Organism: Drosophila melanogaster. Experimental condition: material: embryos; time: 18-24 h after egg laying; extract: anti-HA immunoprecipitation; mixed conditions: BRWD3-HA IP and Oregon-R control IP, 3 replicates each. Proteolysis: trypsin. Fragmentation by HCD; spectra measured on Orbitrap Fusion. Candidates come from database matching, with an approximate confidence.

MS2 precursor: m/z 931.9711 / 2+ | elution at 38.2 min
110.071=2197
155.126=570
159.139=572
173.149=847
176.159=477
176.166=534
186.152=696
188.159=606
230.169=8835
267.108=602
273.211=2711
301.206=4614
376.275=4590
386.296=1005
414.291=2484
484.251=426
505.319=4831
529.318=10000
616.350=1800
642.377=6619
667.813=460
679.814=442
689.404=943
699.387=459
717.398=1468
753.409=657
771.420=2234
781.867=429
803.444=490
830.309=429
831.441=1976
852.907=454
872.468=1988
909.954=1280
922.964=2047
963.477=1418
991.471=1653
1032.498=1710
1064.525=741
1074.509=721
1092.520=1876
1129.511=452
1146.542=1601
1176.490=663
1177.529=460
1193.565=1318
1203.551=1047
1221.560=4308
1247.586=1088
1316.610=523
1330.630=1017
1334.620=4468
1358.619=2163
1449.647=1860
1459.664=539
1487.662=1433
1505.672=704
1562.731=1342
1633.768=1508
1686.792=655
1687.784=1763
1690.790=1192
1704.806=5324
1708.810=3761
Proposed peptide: [TMT6plex]-ALDSTNC[Carbamidomethyl]TEHEK[TMT6plex]
Confidence: 99%
Mods: a TMT 6/10/11-plex tag on the N-terminus, carbamidomethylation on C7 and a TMT 6/10/11-plex tag on K12 | Chemical formula: C71[13C]8H129N19[15N]2O28S | Theoretical neutral mass: 1861.9246 Da | Precursor error: +1.6 ppm | Bond coverage: 11 of 11 | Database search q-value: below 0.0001 | Source protein: Muscle LIM protein 1 (Mlp60A, P53777) | Protein positions: 44-55 | Organism: Drosophila melanogaster
Assignments: 110.071 (Imm-H), 230.169 (intact tag), 267.108 (internal EH), 273.211 (a(1)), 301.206 (b(1)), 376.275 (y(1)), 386.296 (a(2)), 414.291 (b(2)), 505.319 (y(2)), 529.318 (b(3)), 616.350 (b(4)), 642.377 (y(3)), 667.813 (y(9)++), 679.814 (b(10)++), 689.404 (a(5)), 699.387 (b(5)-H2O), 717.398 (b(5)), 753.409 (y(4)-H2O), 771.420 (y(4)), 781.867 (y(11)++), 803.444 (a(6)), 831.441 (b(6)), 872.468 (y(5)), 922.964 (precursor-H2O++), 963.477 (a(7)), 991.471 (b(7)), 1032.498 (y(6)), 1064.525 (a(8)), 1074.509 (b(8)-H2O), 1092.520 (b(8)), 1129.511 (y(7)-NH3), 1146.542 (y(7)), 1193.565 (a(9)), 1203.551 (b(9)-H2O), 1221.560 (b(9)), 1247.586 (y(8)), 1316.610 (y(9)-H2O), 1330.630 (a(10)), 1334.620 (y(9)), 1358.619 (b(10)), 1449.647 (y(10)), 1459.664 (a(11)), 1487.662 (b(11)), 1562.731 (y(11))